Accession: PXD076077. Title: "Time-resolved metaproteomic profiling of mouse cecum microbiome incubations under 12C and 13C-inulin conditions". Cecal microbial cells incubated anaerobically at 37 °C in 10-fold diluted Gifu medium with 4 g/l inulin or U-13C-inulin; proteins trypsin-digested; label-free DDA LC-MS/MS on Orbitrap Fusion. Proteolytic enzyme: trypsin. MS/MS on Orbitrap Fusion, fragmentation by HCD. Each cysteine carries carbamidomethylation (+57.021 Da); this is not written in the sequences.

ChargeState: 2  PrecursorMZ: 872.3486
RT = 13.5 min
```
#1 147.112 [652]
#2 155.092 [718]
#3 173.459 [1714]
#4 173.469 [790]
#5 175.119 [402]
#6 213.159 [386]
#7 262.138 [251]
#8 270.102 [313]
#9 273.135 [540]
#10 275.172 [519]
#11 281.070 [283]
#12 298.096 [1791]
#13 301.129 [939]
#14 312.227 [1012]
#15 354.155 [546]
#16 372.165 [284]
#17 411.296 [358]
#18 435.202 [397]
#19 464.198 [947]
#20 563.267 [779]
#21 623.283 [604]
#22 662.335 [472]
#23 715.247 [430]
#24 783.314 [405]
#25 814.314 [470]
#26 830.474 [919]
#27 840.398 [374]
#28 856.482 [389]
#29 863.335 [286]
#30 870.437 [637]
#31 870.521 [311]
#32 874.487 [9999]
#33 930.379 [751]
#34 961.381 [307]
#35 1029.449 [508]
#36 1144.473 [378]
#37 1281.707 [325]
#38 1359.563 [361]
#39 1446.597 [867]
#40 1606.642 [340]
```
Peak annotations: 147.112 is y1+ | 275.172 is y3+ | 435.202 is y4+ | 623.283 is y6+ | 783.314 is y7+ | 930.379 is y8+ | 1029.449 is y9+ | 1144.473 is y10+ | 1359.563 is y12+ | 1446.597 is y13+ | 1606.642 is y14+ | 298.096 is b2+ | 715.247 is b6+ | 814.314 is b7+ | 961.381 is b8+ | 270.102 is a2+ | 863.335 is prec-H2O++
ID: HCSNTDVFCSTCGAK
Posterior probability: 99%
Could also be: none
Modified residues: only the fixed ones
Theoretical neutral mass: 1742.6811 Da
Matched intensity: 29%
Bond coverage: 11 of 14
Observed mass: 1742.683 Da
Stretches of unproven order: N4-T5, S10-T11, G13-A14